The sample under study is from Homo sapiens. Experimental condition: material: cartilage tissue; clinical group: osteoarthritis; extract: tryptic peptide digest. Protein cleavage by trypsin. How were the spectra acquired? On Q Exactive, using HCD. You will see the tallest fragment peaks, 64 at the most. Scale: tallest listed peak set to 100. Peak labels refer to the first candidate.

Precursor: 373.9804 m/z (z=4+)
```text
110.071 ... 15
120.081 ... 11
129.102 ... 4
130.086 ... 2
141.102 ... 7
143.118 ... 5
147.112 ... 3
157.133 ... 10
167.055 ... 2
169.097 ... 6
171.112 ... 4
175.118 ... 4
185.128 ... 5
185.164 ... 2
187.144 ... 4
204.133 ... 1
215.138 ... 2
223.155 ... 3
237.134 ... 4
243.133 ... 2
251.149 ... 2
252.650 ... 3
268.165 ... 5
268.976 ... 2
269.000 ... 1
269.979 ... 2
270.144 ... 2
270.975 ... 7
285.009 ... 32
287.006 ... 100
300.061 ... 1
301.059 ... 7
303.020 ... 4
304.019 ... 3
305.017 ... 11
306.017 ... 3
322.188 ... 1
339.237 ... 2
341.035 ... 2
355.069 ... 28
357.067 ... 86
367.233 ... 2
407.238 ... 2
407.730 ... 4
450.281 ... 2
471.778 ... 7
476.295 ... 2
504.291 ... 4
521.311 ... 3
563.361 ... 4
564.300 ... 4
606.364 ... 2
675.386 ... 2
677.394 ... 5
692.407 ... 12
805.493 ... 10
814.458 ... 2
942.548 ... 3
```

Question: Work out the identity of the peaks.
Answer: 147.112 [y1], 450.281 [y3], 563.361 [y4], 692.407 [y5], 805.493 [y6], 942.548 [y7], 471.778 [y7²⁺], 521.311 [y8²⁺], 606.364 [y10²⁺], 185.128 [b2], 129.102 [y1-H2O], 130.086 [y1-NH3], 675.386 [y5-NH3], 157.133 [a2], 110.071 [immonium H], 120.081 [immonium F]

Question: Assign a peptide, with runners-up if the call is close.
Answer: IAPAVVHIELFRK, 99%